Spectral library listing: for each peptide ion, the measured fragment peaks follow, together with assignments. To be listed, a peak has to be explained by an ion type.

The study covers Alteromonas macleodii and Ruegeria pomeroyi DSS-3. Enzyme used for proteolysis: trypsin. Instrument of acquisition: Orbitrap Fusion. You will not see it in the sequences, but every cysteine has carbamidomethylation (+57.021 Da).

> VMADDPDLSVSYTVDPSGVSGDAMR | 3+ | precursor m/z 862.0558
976.449=100.0% = y10
1091.480=35.9% = y11
636.276=30.3% = y6
203.121=23.9% = a2
377.196=21.6% = y3
175.119=20.6% = y1
879.395=18.3% = y9
792.365=17.6% = y8
488.729=17.4% = y10++
231.116=16.8% = b2
213.087=13.2% = int. DP
326.170=11.5% = int. PDL
549.244=10.4% = y5
185.092=9.2% = int. PS
316.150=8.9% = int. DLS
857.364=8.6% = b8
735.343=8.3% = y7
532.206=7.7% = b5
1190.539=7.4% = y12
944.397=7.3% = b9
1291.597=6.6% = y13
958.438=6.4% = y10-H2O
926.387=5.8% = b9-H2O
433.140=5.7% = int. MADD
ID confidence: firm

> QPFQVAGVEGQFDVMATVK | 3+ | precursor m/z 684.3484
910.471=100.0% = y8
763.404=81.0% = y7
186.087=69.7% = int. GQ
728.377=64.4% = b7
549.305=63.6% = y5
583.292=51.2% = b5-NH3
648.376=43.5% = y6
711.352=43.3% = b7-NH3
373.187=43.3% = b3
276.134=40.6% = int. FQ
201.124=39.6% = y4-NH3++
600.314=39.0% = b5
827.447=35.2% = b8
229.118=29.6% = int. VE
710.360=22.7% = b7-H2O
169.061=20.6% = int. EG-H2O
484.223=18.4% = b4-NH3
1095.559=18.1% = y10
347.229=15.2% = y3
938.476=15.1% = b9-H2O
173.093=14.7% = int. AT
187.071=14.6% = int. EG
200.140=13.2% = int. QV-CO
171.113=11.8% = int. VA
246.181=11.7% = y2
418.267=11.6% = y4
228.135=11.2% = int. QV
ID confidence: firm